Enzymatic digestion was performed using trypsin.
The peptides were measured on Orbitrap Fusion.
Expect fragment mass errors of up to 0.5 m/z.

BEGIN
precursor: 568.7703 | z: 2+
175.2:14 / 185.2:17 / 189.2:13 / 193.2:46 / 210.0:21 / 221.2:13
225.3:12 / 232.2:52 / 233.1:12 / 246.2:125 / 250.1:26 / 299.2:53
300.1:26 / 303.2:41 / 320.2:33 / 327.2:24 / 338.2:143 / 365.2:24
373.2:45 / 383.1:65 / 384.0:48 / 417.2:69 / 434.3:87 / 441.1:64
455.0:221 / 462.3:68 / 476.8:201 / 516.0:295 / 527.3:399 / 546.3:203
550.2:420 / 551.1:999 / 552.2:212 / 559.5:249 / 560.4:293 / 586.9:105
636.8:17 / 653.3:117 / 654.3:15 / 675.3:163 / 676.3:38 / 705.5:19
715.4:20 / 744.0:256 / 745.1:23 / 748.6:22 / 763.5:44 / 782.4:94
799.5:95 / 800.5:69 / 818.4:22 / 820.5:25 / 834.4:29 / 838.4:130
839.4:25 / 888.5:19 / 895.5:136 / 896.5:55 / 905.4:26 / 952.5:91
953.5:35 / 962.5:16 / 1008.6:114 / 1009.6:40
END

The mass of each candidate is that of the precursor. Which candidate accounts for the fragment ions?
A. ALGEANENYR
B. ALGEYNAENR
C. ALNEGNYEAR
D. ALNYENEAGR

D, ALNYENEAGR. How many b and y ions does each candidate match? 9 for A, 7 for B, 9 for C and 16 for D.

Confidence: firm, 99%
Fragment ions:
| m/z | ion |
|---|---|
| 546.3 | y5+ |
| 476.8 | y8++ |
| 675.3 | y6+ |
| 338.2 | y6++ |
| 838.4 | y7+ |
| 952.5 | y8+ |
| 434.3 | a4+ |
| 462.3 | b4+ |
| 299.2 | b3+ |
| 232.2 | y2+ |
| 303.2 | y3+ |
| 676.3 | y6+ 13C |
| 953.5 | y8+ 13C |
| 834.4 | b7+ |
| 905.4 | b8+ |
| 820.5 | y7-H2O+ |
| 839.4 | y7+ 13C |
| 705.5 | b6+ |
| 185.2 | b2+ |
| 962.5 | b9+ |
| 175.2 | y1+ |